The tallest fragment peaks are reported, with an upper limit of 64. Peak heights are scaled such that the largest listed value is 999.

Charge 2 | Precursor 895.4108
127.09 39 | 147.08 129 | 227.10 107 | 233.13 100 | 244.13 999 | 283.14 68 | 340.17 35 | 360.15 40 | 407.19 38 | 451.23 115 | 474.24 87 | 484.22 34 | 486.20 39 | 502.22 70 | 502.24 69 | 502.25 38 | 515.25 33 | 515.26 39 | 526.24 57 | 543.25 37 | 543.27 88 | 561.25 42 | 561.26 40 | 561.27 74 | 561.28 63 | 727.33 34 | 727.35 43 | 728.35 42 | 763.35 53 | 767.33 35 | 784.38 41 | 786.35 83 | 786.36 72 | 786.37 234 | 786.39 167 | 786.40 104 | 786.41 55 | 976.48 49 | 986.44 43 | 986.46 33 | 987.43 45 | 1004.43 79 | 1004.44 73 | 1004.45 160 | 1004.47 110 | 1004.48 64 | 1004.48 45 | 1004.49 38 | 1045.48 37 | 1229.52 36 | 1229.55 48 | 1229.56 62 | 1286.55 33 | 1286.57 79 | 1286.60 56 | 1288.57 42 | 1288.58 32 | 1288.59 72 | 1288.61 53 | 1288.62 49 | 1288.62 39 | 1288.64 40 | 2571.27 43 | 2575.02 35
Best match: GPSPYPQGGYPQGPYPQ 99%
Molecular formula: C83H112N20O25
Calculated monoisotopic mass: 1788.8107 Da
Cleavages seen: 8 of 16
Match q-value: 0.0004
Source protein: Protein lifeguard 1 (GRINA, Q7Z429)
Residues: 60-76
Organism: Homo sapiens
Residues whose order the peaks leave open: G1-Y5, P6-Q7, G8-Y10, P11-Q12
Peak labels: 147.08 = y1, 244.13 = y2, 407.19 = y3, 561.26 = y5, 786.37 = y7, 1288.59 = y12, 502.24 = b5, 727.33 = b7, 1004.45 = b10, 1229.56 = b12, 1286.57 = b13, 227.10 = y2-NH3, 484.22 = b5-H2O, 767.33 = b8-NH3, 986.44 = b10-H2O, 987.43 = b10-NH3, 127.09 = a2, 283.14 = int PQG, 543.25 = int PYPQG

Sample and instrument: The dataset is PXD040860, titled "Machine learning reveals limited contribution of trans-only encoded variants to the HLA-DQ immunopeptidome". The sample is from Homo sapiens. Experimental condition: run type: fraction series; strain: IHW09090; material: HLA-homozygous B lymphoblastoid cells; medium: RPMI with 15% fetal bovine serum and sodium pyruvate; extract: HLA-DQ-bound peptides (SPVL3 antibody affinity eluate); fraction: RP-HPLC fraction 20. Protease treatment was omitted before the peptides were measured. Run on TripleTOF 5600.